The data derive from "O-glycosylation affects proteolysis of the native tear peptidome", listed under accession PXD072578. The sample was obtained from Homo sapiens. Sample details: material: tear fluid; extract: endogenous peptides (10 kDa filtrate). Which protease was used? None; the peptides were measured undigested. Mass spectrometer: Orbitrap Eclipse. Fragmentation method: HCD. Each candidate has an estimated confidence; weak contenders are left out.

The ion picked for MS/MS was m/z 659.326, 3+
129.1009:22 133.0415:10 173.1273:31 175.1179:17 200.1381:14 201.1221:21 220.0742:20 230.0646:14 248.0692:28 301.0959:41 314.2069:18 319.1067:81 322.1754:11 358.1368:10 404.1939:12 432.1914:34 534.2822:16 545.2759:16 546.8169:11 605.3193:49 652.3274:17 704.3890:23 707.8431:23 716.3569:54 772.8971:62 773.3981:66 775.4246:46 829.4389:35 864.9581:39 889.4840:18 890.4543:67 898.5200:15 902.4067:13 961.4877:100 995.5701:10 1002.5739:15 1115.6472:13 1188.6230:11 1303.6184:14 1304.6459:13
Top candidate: C[Carbamidomethyl]SALLQDNIADAVAC[Carbamidomethyl]AKR (confident, 99%)
Modified residues: carbamidomethylation on C1 and carbamidomethylation on C15; Matched intensity: 80%; Cleavages seen: 14 of 17; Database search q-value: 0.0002; Source protein: Lysozyme C (LYZ, P61626); Position in protein: 99-116; Observed mass: 1974.956 Da
Assignments: 133.0415 [a1]; 175.1179 [y1]; 200.1381 [int. AK]; 220.0742 [a2]; 248.0692 [b2]; 301.0959 [b3-H2O]; 319.1067 [b3]; 358.1368 [int. QDN]; 404.1939 [a4]; 432.1914 [b4]; 534.2822 [y4]; 545.2759 [b5]; 605.3193 [y5]; 652.3274 [y12++]; 704.3890 [y6]; 707.8431 [y13-NH3++]; 716.3569 [y13++]; 772.8971 [y14++]; 773.3981 [y14++ 13C]; 775.4246 [y7]; 829.4389 [y15++]; 864.9581 [y16++]; 890.4543 [y8]; 902.4067 [b8]; 961.4877 [y9]; 1188.6230 [y11]